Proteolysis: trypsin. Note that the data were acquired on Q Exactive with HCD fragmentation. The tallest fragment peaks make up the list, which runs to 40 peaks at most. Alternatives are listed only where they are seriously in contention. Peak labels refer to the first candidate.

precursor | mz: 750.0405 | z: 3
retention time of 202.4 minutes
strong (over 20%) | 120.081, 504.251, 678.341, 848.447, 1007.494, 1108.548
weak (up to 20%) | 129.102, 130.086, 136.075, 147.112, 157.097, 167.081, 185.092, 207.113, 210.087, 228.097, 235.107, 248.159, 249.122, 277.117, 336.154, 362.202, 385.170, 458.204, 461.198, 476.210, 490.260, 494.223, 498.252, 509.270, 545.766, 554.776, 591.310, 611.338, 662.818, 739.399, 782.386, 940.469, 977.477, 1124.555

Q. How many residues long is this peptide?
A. Its length is 22 residues.

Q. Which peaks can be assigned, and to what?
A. y1 = 147.112, y5 = 490.260, y6 = 591.310, y7 = 678.341, y9 = 848.447, y10 = 977.477, b5 = 498.252, b6 = 611.338, b7 = 739.399, b9 = 940.469, b11 = 1124.555, y1-H2O = 129.102, y1-NH3 = 130.086, int. PTGE = 385.170, int. PSFE = 461.198, F immonium = 120.081

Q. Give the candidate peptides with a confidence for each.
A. LPTGEIQSNPSFEGLSTSNAAK (99%)
Probably mixed in: ASSFTPQC[+57.0215]LFNTK, 2+, precursor 750.86. Ions: y2 = 248.159, y3 = 362.202, b5 = 494.223, y4 = 509.270, y6 = 782.386, y8 = 1007.494, y9 = 1108.548